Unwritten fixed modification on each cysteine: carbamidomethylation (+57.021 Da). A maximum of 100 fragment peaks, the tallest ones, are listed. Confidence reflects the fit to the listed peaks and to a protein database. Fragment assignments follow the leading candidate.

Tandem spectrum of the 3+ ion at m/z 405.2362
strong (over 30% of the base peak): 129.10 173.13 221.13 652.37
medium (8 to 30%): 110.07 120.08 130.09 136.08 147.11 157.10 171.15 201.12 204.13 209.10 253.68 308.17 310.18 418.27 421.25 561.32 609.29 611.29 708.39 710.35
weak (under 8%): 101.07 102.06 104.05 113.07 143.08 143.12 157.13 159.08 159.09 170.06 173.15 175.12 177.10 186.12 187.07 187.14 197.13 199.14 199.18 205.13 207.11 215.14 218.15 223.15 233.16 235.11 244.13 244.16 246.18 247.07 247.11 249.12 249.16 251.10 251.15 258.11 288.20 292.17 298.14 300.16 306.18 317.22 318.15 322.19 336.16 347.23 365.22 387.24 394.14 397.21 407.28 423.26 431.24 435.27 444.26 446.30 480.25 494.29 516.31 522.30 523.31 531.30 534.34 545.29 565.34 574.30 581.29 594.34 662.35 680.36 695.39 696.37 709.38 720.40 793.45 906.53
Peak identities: imm(H) 110.07; y1-H2O 129.10; y1-NH3 130.09; imm(Y) 136.08; a2 143.12; y1 147.11; y2-H2O 292.17; b3 308.17; y2 310.18; b4 421.25; y3 423.26; y4 494.29; y9^2 522.30; b5 534.34; y6-H2O 662.35; y6 680.36; b7 720.40; y8 906.53
Sequence: VAHIIADAIYK
Match probability: 0.99
Modifications: none; Molecular formula: C57H92N14O15; Precursor mass error: +0.1 ppm; Explained intensity: 30%; Bonds covered: 8 of 10; Measured neutral mass: 1212.687 Da; Order not fixed by the main ion series: V1-A2, A6-D7

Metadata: The proteins were cleaved with trypsin. MS2 spectra: HCD, acquired on Orbitrap Exploris 480.